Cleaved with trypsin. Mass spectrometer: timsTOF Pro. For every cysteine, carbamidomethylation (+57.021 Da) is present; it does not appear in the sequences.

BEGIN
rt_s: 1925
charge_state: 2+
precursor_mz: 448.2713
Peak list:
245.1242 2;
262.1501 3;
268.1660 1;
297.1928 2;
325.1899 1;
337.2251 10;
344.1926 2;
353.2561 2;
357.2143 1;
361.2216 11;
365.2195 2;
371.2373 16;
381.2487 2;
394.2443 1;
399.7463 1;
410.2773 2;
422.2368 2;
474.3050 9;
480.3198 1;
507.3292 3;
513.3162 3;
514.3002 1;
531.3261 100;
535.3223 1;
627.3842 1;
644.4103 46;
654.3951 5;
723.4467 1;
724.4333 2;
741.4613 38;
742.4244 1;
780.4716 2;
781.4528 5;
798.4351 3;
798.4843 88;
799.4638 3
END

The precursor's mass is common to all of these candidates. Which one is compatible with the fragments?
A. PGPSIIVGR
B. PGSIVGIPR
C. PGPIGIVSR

Which one? C, PGPIGIVSR.

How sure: secure
Annotated peaks: y2-NH3 at 245.12; y2 at 262.15; int. GPI at 268.17; int. GPIG at 325.19; a4 at 337.23; y3-NH3 at 344.19; int. GIVS at 357.21; y3 at 361.22; b4 at 365.22; y7++ at 371.24; int. PIGI at 381.25; a5 at 394.24; y8++ at 399.75; b5 at 422.24; y4 at 474.31; int. PIGIV at 480.32; a6 at 507.33; y5-H2O at 513.32; y5-NH3 at 514.30; y5 at 531.33; b6 at 535.32; y6-NH3 at 627.38; y6 at 644.41; y7-H2O at 723.45; y7-NH3 at 724.43; y7 at 741.46; y8-H2O at 780.47; y8-NH3 at 781.45; y8 at 798.48